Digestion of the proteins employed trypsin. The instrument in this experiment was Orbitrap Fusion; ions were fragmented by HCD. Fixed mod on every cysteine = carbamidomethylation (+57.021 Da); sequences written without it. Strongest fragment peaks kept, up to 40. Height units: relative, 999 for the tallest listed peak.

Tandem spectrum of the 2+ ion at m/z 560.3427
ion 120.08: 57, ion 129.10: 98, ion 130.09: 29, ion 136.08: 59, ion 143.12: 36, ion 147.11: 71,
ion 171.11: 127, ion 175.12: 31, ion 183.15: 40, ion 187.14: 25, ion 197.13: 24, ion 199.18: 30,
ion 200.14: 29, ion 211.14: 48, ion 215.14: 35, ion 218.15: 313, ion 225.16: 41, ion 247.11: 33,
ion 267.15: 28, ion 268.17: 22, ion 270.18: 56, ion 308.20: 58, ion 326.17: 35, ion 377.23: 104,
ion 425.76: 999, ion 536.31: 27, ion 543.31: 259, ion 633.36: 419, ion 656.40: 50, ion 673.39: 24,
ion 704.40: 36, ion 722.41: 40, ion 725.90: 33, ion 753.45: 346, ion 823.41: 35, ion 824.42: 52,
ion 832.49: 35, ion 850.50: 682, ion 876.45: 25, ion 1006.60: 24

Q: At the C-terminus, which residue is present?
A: K = lysine.

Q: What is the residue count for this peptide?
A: Length: 11 residues.

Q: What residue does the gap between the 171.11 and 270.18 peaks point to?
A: Observed 99.07, residue mass 99.07, matched to valine (V).

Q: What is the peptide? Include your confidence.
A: LGVPPLPLDAK [99%]

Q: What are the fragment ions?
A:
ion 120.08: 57 ?, ion 129.10: 98 y1-H2O, ion 130.09: 29 y1-NH3, ion 136.08: 59 ?, ion 143.12: 36 a2, ion 147.11: 71 y1,
ion 171.11: 127 b2, ion 175.12: 31 ?, ion 183.15: 40 internal PL-CO, ion 187.14: 25 ?, ion 197.13: 24 internal VP, ion 199.18: 30 ?,
ion 200.14: 29 y2-H2O, ion 211.14: 48 internal PL, ion 215.14: 35 ?, ion 218.15: 313 y2, ion 225.16: 41 ?, ion 247.11: 33 ?,
ion 267.15: 28 ?, ion 268.17: 22 ?, ion 270.18: 56 b3, ion 308.20: 58 internal PPL, ion 326.17: 35 internal PLD, ion 377.23: 104 y7++,
ion 425.76: 999 y8++, ion 536.31: 27 internal PLPLD, ion 543.31: 259 y5, ion 633.36: 419 internal PPLPLD, ion 656.40: 50 y6, ion 673.39: 24 ?,
ion 704.40: 36 ?, ion 722.41: 40 ?, ion 725.90: 33 ?, ion 753.45: 346 y7, ion 823.41: 35 ?, ion 824.42: 52 ?,
ion 832.49: 35 y8-H2O, ion 850.50: 682 y8, ion 876.45: 25 ?, ion 1006.60: 24 y10